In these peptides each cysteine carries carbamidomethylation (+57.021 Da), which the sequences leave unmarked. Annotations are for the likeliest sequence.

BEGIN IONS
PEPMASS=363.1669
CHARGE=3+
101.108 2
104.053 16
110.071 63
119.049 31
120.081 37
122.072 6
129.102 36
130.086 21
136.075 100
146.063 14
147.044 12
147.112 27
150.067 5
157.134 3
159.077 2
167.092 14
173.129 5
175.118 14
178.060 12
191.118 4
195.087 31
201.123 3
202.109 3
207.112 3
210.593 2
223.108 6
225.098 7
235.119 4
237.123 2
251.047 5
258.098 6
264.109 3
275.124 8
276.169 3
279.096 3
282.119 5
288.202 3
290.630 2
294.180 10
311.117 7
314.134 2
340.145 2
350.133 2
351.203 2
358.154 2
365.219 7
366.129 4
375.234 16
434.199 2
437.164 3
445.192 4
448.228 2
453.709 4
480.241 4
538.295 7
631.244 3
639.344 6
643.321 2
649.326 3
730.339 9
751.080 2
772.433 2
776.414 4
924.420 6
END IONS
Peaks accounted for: 101.11 Imm-K; 110.07 Imm-H; 120.08 Imm-F; 129.10 y(1)-H2O; 130.09 y(1)-NH3; 136.08 Imm-Y; 147.11 y(1); 167.09 internal GH-CO; 195.09 internal GH; 225.10 internal HS; 264.11 internal GHS-H2O; 276.17 y(2)-H2O; 279.10 internal YD; 282.12 internal GHS; 294.18 y(2); 340.15 b(3)-H2O; 350.13 internal YDA; 358.15 b(3); 365.22 y(3); 366.13 internal SYD; 434.20 y(7)²⁺; 437.16 internal SYDA; 445.19 b(4); 453.71 y(8)-H2O²⁺; 480.24 y(4); 643.32 y(5); 730.34 y(6); 924.42 y(8)
Likeliest peptide: YGHSYDAFK
Conf.: 99%
Alternatives: none found
Mods: none
Mass error: +1.7 ppm
Intensity explained: 64%
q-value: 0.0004
Protein match: Translation initiation factor eIF2 subunit alpha (DASC09_025790, A0AAV5QKV1)
Location: 138-146
Neutral mass: 1086.479 Da
Order taken from the database: none

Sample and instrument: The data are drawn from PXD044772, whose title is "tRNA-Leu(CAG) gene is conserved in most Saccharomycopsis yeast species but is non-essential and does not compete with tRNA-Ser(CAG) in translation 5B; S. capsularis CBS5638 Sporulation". Derived from Saccharomycopsis capsularis. The sample: strain: CBS5638; material: cells; treatment: sporulation; time: 24 days; medium: YM agar. Protease for the digest: trypsin. Instrument: Q Exactive. Note that fragments of known charge are reported as if singly charged.